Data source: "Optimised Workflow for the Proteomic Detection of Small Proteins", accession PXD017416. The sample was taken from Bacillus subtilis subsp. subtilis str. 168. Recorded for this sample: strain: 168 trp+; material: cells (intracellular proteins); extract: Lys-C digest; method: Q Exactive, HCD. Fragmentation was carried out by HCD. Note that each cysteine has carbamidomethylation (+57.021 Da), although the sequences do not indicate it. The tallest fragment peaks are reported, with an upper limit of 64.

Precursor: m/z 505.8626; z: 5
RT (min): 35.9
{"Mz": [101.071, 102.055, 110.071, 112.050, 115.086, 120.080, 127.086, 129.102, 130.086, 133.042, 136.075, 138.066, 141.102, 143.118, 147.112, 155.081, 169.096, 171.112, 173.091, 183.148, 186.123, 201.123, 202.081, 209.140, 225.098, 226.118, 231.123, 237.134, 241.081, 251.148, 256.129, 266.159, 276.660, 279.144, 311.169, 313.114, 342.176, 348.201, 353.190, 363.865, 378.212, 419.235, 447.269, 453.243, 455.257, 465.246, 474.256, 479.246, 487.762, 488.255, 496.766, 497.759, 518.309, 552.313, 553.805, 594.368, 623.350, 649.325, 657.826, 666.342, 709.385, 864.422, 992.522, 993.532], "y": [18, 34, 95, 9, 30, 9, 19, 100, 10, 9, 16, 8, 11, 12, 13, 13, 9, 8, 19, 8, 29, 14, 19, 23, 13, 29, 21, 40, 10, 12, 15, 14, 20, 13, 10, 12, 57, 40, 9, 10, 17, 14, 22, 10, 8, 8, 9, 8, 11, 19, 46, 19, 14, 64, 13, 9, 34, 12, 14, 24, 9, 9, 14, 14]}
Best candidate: KHSKPTQANPQGGISNQEAPIHVS (prob. 90%)
Modified residues: none
Elemental formula: C107H173N35O36
Theoretical neutral mass: 2524.2782 Da
Error: -0.6 ppm
Share of listed intensity explained: 46%
Cleavages seen: 9 of 23
Organism: Bacillus subtilis
Measured neutral mass: 2524.277 Da
Cleavage: one end was not made by the enzyme
Residues whose order the peaks leave open: K1-H2, K4-N9, Q11-G13, I14-E18, H22-S24
Ion assignments:
- Imm-Q, 101.071
- Imm-E, 102.055
- Imm-H, 110.071
- b2, 266.159
- y5++, 276.660
- y3, 342.176
- internal-PIH, 348.201
- b3, 353.190
- b10+++, 363.865
- internal-APIH, 419.235
- internal-PIHV, 447.269
- internal-PQGGI, 453.243
- y4, 455.257
- b9-H2O++, 487.762
- b9-NH3++, 488.255
- b9++, 496.766
- y5, 552.313
- y6, 623.350
- b13-NH3++, 657.826
- b13++, 666.342
- b9, 992.522
- b9 iso1, 993.532